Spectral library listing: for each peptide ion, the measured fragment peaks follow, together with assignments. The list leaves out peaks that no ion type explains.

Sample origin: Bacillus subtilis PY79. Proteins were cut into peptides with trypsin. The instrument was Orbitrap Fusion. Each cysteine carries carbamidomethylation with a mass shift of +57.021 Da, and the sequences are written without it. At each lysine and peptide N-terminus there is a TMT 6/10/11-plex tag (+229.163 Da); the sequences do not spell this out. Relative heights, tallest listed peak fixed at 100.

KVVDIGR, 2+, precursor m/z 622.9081
```
[158.093, 2%] "y_1-NH3"
[175.119, 9%] "y_1"
[215.114, 3%] "y_2-NH3"
[230.171, 8%] "cleaved tag"
[232.141, 2%] "y_2"
[328.199, 2%] "y_3-NH3"
[345.225, 44%] "y_3"
[460.253, 2%] "y_4"
[507.343, 2%] "b_5++"
[559.321, 1%] "y_5"
[559.435, 2%] "a_1"
[587.430, 10%] "b_1"
[613.904, 1%] "precursor-H2O++"
[658.390, 2%] "y_6"
[658.503, 2%] "a_2"
[686.498, 5%] "b_2"
[757.571, 1%] "a_3"
[785.567, 7%] "b_3"
[900.594, 64%] "b_4"
[1013.678, 2%] "b_5"
[1070.698, 2%] "b_6"
[1244.812, 100%] "precursor"
```
Est. probability: 99%

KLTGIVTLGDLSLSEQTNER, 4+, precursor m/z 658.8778
```
[173.129, 4%] "int. VT-CO"
[175.120, 5%] "y_1"
[183.113, 2%] "int. VT-H2O"
[187.145, 2%] "int. LT-CO"
[201.124, 4%] "int. VT"
[215.140, 2%] "int. LT"
[217.083, 2%] "int. SE"
[230.171, 9%] "cleaved tag"
[286.141, 3%] "int. LGD"
[304.163, 2%] "y_2"
[418.206, 3%] "y_3"
[519.254, 7%] "y_4"
[587.431, 2%] "b_1"
[629.302, 3%] "y_5-H2O"
[630.288, 4%] "y_5-NH3"
[647.313, 12%] "y_5"
[700.513, 2%] "b_2"
[758.346, 3%] "y_6-H2O"
[776.356, 11%] "y_6"
[801.563, 4%] "b_3"
[845.377, 3%] "y_7-H2O"
[846.366, 2%] "y_7-NH3"
[858.584, 14%] "b_4"
[863.388, 40%] "y_7"
[943.672, 20%] "a_5"
[958.460, 2%] "y_8-H2O"
[971.668, 43%] "b_5"
[976.473, 10%] "y_8"
[1042.739, 6%] "a_6"
[1063.504, 12%] "y_9"
[1070.736, 53%] "b_6"
[1143.787, 3%] "a_7"
[1153.774, 35%] "b_7-H2O"
[1171.785, 64%] "b_7"
[1256.875, 2%] "a_8"
[1266.860, 9%] "b_8-H2O"
[1284.864, 12%] "b_8"
[1341.891, 17%] "b_9"
[1438.909, 3%] "b_10-H2O"
[1456.916, 100%] "b_10"
[1570.003, 5%] "b_11"
[1639.025, 17%] "b_12-H2O"
[1657.037, 5%] "b_12"
```
Est. probability: 99%

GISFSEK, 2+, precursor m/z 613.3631
```
[230.171, 100%] "cleaved tag"
[259.197, 10%] "a_1"
[287.192, 50%] "b_1"
[372.282, 46%] "a_2"
[376.276, 49%] "y_1"
[400.276, 40%] "b_2"
[459.314, 8%] "a_3"
[469.298, 4%] "b_3-H2O"
[487.309, 43%] "b_3"
[505.320, 22%] "y_2"
[592.352, 45%] "y_3"
[606.383, 23%] "a_4"
[616.367, 6%] "b_4-H2O"
[634.377, 32%] "b_4"
[693.415, 9%] "a_5"
[703.400, 4%] "b_5-H2O"
[721.410, 29%] "b_5"
[739.420, 32%] "y_4"
[808.441, 7%] "y_5-H2O"
[822.457, 18%] "a_6"
[826.452, 69%] "y_5"
[832.441, 6%] "b_6-H2O"
[850.452, 37%] "b_6"
[939.536, 19%] "y_6"
```
Est. probability: 99%

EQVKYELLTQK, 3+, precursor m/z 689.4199
```
[136.076, 7%] "imm Y"
[230.171, 100%] "cleaved tag"
[331.219, 12%] "a_1"
[359.214, 17%] "b_1"
[376.276, 39%] "y_1"
[459.277, 5%] "a_2"
[487.272, 23%] "b_2"
[504.335, 16%] "y_2"
[558.345, 9%] "a_3"
[586.340, 12%] "b_3"
[605.383, 33%] "y_3"
[718.467, 19%] "y_4"
[731.439, 12%] "b_8++"
[790.494, 5%] "y_9++"
[831.551, 18%] "y_5"
[854.524, 6%] "y_10++"
[943.597, 26%] "b_4"
[960.594, 12%] "y_6"
[1078.669, 12%] "a_5"
[1106.661, 19%] "b_5"
[1123.658, 17%] "y_7"
[1235.703, 95%] "b_6"
[1320.793, 15%] "a_7"
[1348.784, 42%] "b_7"
[1480.915, 9%] "y_8"
[1544.914, 5%] "b_9-H2O"
[1690.990, 9%] "b_10"
```
Est. probability: 99%